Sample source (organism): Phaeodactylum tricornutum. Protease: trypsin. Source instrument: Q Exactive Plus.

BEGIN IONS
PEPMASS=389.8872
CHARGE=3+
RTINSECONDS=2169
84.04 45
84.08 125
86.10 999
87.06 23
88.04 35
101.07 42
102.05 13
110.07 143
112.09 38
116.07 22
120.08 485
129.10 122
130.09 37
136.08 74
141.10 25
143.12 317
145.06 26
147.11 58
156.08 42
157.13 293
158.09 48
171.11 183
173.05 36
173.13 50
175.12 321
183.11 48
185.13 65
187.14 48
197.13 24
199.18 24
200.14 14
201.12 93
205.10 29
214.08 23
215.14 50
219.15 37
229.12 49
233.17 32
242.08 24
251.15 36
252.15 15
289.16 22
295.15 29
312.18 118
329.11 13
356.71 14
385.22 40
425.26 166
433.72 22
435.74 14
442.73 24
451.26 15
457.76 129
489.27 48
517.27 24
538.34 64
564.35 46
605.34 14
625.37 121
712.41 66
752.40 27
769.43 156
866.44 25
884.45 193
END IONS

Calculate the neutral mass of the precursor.
Multiplying (m/z − 1.00728) by 3 gives a neutral mass of 1166.640 Da.

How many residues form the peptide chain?
11 residues.

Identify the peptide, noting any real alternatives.
VALDGSSLLHR
Match confidence: high
Other possibilities: none

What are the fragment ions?
mz,ion
86.10,imm. L/I
175.12,y1
143.12,a2
157.13,int. AL-CO
884.45,y8
171.11,b2
425.26,y3
769.43,y7
110.07,imm. H
625.37,y5
312.18,y2
201.12,int. SL
712.41,y6
185.13,int. AL
538.34,y4
173.13,int. SL-CO
229.12,int. LD
183.11,int. SL-H2O
158.09,y1-NH3
385.22,y7^2+
112.09,imm. R-NH3
173.05,int. DG
251.15,int. LH
88.04,imm. D
295.15,y2-NH3
752.40,y7-NH3
145.06,int. GS
442.73,y8^2+
433.72,y8-H2O^2+
451.26,int. SLLH
356.71,y6^2+

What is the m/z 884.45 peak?
m/z 884.45 is identified as y8, representing the last 8 residues (DGSSLLHR), charge 1+.

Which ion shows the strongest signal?
It is imm. L/I at m/z 86.10: the immonium ion of leucine or isoleucine.

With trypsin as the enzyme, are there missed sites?
No.

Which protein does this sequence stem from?
Glucose-6-phosphate isomerase (GPI_2, B7GDL0), residues 401 to 411.